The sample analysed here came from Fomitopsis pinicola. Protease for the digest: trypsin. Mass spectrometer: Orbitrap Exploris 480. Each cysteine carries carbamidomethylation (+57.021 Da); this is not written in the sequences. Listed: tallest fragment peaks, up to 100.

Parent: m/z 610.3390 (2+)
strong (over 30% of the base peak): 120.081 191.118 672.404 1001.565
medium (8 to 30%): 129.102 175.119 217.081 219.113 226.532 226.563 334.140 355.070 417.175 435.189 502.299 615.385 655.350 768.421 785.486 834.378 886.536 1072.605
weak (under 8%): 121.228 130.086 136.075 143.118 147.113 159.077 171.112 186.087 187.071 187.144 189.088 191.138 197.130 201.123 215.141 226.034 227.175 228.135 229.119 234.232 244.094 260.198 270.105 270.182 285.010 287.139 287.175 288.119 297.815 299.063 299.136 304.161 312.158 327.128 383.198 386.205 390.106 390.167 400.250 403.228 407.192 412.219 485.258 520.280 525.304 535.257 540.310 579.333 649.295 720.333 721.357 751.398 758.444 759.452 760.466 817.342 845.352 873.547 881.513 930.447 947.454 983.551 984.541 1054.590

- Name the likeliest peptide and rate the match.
  FAN[Deamidated]TIGLVVER
Confidence: 99%
Alternatives: none

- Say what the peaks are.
    120.081 immonium F
  143.118 int. IG-CO
  159.077 int. AN[Deamidated]-CO
  171.112 int. IG
  175.119 y1
  187.071 int. AN[Deamidated]
  187.144 int. TI-CO
  189.088 int. N[Deamidated]T-CO
  191.118 a2
  197.130 int. TI-H2O
  201.123 int. VE-CO
  215.141 int. TI
  217.081 int. N[Deamidated]T
  219.113 b2
  229.119 int. VE
  270.182 int. GLV
  287.139 y2-NH3
  288.119 int. AN[Deamidated]T
  304.161 y2
  334.140 b3
  386.205 y3-NH3
  403.228 y3
  407.192 a4
  417.175 b4-H2O
  435.189 b4
  502.299 y4
  615.385 y5
  672.404 y6
  785.486 y7
  886.536 y8
  983.551 y9-H2O
  984.541 y9-NH3
  1001.565 y9
  1054.590 y10-H2O
  1072.605 y10

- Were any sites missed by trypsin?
  Count: 0.

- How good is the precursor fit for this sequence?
  Theoretical m/z = 610.3377, thus error = +2.1 ppm.

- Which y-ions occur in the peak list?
  y1, y2, y3, y4, y5, y6, y7, y8, y9 and y10.